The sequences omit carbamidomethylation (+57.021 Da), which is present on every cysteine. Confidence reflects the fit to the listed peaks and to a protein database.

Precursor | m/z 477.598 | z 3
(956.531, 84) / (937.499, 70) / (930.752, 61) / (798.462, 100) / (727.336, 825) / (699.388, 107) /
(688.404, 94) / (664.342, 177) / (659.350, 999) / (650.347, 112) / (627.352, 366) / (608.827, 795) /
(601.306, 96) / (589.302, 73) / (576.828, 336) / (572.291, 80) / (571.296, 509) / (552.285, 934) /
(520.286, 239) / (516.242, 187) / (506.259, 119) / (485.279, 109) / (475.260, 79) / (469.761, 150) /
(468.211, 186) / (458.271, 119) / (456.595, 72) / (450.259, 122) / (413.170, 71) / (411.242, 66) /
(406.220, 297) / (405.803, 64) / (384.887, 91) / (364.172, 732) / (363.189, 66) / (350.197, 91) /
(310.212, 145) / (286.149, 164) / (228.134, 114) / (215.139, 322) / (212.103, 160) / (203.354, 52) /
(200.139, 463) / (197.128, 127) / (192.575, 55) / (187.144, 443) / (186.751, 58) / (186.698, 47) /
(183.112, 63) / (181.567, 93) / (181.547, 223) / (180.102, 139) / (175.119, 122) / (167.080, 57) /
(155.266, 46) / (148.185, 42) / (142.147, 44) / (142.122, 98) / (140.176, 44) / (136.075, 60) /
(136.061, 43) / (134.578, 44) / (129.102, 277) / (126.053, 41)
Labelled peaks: y1 175.119, y5 571.296, y5(2+) 286.149, y6 699.388, y6(2+) 350.197, y7 798.462, y8(2+) 450.259, y9 956.531, y10(2+) 552.285, y11(2+) 608.827, y11(3+) 406.220, y12(2+) 659.350, b2 215.139, b4 475.260, y9-H2O(2+) 469.761, y10-CH4SO(2+) 520.286, y11-CH4SO(2+) 576.828, y12-CH4SO(2+) 627.352, y12-H2O(2+) 650.347, b2-H2O 197.128, b3-H2O 310.212, a2 187.144, int(PN) 212.103
Possible sequences:
1) ITIM(ox)GTVKPNANR (confidence 0.99)
Chemical formula: C60H107N19O19S
Bond coverage: 9 of 12
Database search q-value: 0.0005
Precursor neutral mass: 1429.772 Da
Order not shown by the fragments: P9-N12

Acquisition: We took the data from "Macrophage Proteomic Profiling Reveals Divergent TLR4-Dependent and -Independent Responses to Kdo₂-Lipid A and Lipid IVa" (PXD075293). Organism of origin: Mus musculus. Experimental condition: strain: immortalized bone-marrow-derived macrophages (iBMDM); material: cells; genotype: AOAH knockout; treatment: Pam3CSK4 priming then transfected Kdo2-lipid A (double stimulation); time: 6 h priming then 24 h transfection. Proteins were digested with trypsin. Mass spectrometer: LTQ Orbitrap Elite. Fragmentation method: HCD.